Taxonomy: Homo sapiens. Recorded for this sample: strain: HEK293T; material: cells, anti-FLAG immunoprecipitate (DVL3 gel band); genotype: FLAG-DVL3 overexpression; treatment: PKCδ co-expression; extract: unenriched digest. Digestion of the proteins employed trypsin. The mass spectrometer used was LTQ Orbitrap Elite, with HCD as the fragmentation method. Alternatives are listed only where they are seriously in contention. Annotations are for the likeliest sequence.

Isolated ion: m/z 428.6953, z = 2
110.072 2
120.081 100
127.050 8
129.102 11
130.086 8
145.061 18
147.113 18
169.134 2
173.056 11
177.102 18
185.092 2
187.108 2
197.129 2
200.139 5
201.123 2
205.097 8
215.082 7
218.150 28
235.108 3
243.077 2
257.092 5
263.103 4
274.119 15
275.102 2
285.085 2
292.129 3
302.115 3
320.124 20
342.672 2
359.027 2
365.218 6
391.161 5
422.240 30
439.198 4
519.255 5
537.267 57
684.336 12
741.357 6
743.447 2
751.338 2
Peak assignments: 147.113 -> y1; 218.150 -> y2; 365.218 -> y3; 422.240 -> y4; 537.267 -> y5; 684.336 -> y6; 342.672 -> y6++; 741.357 -> y7; 173.056 -> b2; 320.124 -> b3; 129.102 -> y1-H2O; 130.086 -> y1-NH3; 200.139 -> y2-H2O; 201.123 -> y2-NH3; 519.255 -> y5-H2O; 302.115 -> b3-H2O; 145.061 -> a2; 292.129 -> a3; 177.102 -> int GF-CO; 205.097 -> int GF; 235.108 -> int FD-CO; 263.103 -> int FD; 391.161 -> int DGFA; 120.081 -> imm F
Candidate: DGFDGFAK
Certainty: 0.99
Also possible: none found
PTMs: none
Elemental formula: C39H53N9O13
Error: -0.3 ppm
Backbone bonds with an ion: 7 of 7
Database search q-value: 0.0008
Source protein: ATP-dependent 6-phosphofructokinase, platelet type (PFKP, Q01813)
Residues: 448-455
Neutral mass: 855.376 Da